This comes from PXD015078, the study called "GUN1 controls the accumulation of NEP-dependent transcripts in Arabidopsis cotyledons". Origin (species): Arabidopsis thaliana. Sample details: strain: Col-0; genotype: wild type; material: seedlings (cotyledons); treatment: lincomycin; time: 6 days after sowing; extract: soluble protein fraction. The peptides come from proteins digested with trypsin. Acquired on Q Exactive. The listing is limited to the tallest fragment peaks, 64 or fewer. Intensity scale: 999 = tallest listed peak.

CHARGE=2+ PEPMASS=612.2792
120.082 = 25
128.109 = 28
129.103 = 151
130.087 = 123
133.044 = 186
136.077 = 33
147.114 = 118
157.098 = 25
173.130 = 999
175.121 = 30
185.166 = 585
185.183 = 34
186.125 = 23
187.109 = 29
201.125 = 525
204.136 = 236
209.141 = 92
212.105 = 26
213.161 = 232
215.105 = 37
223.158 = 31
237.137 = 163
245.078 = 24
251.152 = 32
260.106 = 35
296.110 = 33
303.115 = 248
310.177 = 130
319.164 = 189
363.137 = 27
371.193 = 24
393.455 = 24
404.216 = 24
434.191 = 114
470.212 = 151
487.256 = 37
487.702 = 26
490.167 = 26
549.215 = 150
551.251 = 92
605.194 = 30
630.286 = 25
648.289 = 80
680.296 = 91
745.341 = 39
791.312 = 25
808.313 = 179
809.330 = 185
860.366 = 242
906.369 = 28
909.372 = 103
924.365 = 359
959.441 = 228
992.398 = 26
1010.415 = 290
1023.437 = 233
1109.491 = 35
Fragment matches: 173.130: a2; 201.125: b2; 924.365: y7; 860.366: y7-CH4SO; 1023.437: y8; 959.441: y8-CH4SO; 809.330: y6; 129.103: y1-H2O; 130.087: y1-NH3; 147.114: y1; 551.251: y4; 680.296: y5; 745.341: y6-CH4SO; 487.256: y4-CH4SO; 906.369: y7-H2O; 404.216: y3
Proposed peptide: SLVDEEM(+15.99)QEK
Est. probability: 0.99
PTMs: oxidation on M7 | Formula: C49H82N12O22S | Calculated monoisotopic mass: 1222.5387 Da | Share of listed intensity explained: 48% | Bonds covered: 7 of 9 | Observed mass: 1222.544 Da | Order taken from the database: S1-L2, Q8-E9